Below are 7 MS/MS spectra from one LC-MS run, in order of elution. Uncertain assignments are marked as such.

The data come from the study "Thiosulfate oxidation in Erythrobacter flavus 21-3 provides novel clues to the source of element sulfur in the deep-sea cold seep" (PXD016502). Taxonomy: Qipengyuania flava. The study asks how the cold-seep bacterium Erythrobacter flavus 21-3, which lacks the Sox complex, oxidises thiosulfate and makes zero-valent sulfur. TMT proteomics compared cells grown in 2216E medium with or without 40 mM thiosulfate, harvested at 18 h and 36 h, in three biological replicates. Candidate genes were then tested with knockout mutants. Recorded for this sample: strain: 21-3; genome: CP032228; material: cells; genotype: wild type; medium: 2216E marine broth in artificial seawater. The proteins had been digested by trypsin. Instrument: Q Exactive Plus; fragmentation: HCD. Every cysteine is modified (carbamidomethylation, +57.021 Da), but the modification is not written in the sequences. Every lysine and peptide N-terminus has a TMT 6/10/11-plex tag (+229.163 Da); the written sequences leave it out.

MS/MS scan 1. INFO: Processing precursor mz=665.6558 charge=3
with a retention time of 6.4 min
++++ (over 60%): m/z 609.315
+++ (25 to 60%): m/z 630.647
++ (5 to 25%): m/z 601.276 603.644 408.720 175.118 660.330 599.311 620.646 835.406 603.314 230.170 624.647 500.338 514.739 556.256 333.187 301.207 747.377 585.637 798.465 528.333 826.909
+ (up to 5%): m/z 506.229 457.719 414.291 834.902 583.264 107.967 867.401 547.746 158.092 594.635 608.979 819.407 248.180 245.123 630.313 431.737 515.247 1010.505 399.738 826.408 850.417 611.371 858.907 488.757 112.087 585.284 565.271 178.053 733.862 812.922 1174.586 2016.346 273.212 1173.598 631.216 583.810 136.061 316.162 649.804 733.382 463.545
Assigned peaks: -
Call: no confident match

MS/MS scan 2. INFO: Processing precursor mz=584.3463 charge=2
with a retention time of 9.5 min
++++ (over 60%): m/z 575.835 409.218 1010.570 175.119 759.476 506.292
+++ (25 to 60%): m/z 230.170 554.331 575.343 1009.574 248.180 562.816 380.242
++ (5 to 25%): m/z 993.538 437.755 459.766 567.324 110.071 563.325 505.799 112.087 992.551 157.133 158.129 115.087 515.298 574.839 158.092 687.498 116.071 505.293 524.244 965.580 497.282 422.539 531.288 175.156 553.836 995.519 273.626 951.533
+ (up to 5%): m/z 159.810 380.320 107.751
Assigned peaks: -
Call: no peptide assigned

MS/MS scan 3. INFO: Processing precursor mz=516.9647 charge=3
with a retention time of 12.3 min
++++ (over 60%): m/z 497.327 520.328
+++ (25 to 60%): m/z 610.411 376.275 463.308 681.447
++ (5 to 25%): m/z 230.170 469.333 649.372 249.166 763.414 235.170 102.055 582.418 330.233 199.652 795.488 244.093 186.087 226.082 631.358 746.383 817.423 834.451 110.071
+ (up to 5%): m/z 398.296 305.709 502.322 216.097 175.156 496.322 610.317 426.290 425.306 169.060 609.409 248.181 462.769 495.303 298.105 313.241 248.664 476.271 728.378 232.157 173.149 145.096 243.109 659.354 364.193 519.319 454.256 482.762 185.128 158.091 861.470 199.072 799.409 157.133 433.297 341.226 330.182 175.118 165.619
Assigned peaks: -
Call: none found

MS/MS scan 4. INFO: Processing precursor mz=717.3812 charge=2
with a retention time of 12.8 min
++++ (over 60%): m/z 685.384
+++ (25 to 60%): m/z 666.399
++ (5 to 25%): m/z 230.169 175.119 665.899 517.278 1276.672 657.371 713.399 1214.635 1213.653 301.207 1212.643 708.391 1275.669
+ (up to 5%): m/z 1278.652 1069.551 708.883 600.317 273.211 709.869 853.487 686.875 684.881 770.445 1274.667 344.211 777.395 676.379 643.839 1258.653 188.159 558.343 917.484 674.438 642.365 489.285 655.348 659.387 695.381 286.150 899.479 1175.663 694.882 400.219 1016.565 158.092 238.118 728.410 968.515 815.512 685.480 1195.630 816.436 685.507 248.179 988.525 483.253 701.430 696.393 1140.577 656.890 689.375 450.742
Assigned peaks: {"175.119": "y1", "657.371": "y6", "770.445": "y7", "917.484": "y8", "301.207": "b1", "517.278": "b3", "777.395": "b5", "158.092": "y1-NH3", "286.150": "y2-NH3", "853.487": "y8-CH4SO", "899.479": "y8-H2O", "450.742": "y8-NH3^2", "600.317": "b4-CH4SO", "713.399": "b5-CH4SO", "968.515": "b8-CH4SO", "273.211": "a1", "489.285": "a3", "685.384": "prec-CH4SO^2", "708.391": "prec-H2O^2", "708.883": "prec-NH3^2", "230.169": "whole tag"}
Call: ASEM[+15.9949]LPGTVQR [fair, 65%] / another sequence or form [speculative, 35%]

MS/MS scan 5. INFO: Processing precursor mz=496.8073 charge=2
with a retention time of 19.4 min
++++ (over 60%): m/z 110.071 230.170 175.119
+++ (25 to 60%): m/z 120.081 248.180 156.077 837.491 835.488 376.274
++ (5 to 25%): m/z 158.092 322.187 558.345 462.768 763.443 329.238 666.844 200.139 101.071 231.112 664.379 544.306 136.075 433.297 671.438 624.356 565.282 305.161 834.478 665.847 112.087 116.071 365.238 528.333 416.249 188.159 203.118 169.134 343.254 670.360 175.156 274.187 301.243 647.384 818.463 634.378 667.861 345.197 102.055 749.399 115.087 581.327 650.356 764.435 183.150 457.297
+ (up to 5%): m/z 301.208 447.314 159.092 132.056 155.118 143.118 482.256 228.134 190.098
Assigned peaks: {"175.119": "y1", "322.187": "y2", "664.379": "y6", "329.238": "b1", "457.297": "b3", "558.345": "b4", "158.092": "y1-NH3", "305.161": "y2-NH3", "301.243": "a1", "112.087": "Imm-R-NH3", "120.081": "Imm-F", "230.170": "whole tag"}
Call: VGATIFR [fair, 70%] / another sequence or form [speculative, 30%]

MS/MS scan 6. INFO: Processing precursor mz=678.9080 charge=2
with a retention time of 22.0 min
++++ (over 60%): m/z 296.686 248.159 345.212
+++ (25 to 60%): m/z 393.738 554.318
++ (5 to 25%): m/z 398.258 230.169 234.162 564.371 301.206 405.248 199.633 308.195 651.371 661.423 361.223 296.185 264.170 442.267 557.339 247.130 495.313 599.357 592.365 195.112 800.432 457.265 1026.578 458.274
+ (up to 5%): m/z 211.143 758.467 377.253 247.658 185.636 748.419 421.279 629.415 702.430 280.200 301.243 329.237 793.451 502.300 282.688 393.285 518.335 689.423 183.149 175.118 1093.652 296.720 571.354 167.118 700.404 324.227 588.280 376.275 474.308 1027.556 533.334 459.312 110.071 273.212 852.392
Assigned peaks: -
Call: none found

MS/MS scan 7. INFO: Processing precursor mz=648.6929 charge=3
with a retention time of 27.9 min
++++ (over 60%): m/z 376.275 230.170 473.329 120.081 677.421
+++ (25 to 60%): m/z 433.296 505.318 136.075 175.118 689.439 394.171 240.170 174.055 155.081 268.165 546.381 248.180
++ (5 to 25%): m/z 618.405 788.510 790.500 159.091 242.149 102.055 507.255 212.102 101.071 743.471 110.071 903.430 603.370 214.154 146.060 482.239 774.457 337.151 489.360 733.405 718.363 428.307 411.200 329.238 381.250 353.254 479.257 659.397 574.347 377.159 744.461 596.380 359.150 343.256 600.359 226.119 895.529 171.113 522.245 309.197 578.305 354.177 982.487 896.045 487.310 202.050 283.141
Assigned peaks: -
Call: not identified